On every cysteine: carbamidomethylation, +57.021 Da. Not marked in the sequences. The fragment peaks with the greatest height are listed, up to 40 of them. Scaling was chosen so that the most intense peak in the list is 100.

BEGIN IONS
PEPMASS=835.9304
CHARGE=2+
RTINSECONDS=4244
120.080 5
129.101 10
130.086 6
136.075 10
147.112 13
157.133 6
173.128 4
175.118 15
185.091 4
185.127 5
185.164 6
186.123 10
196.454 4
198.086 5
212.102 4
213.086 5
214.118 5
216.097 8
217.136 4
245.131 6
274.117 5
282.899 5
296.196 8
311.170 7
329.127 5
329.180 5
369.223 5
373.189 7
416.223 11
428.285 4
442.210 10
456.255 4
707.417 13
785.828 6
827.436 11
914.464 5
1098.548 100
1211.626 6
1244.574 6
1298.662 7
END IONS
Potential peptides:
1. IMQSLPSSPSNLPSGR (99%)
Mods: none | Elemental formula: C70H119N21O24S | Mass error: +0.3 ppm | Share of listed intensity explained: 58% | Cleavages seen: 8 of 15 | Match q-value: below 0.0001 | Protein match: [histone H3]-lysine(4) N-trimethyltransferase (SETDB1, A0A671WTP8)
Peak assignments: y1 175.118 | internal PS 185.091 | internal QS-18 198.086 | internal QS 216.097 | a2 217.136 | b2 245.131 | internal QSL-18 311.170 | internal QSL 329.180 | b3 373.189 | y4 416.223 | b4-18 442.210 | y8 827.436 | y9 914.464 | y11 1098.548 | y12 1211.626 | y13 1298.662

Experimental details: Biological source: Sparus aurata. Experimental condition: material: skin mucus; treatment: hypoxia. The proteins were cleaved with trypsin. The mass spectrometer used for acquisition was Q Exactive.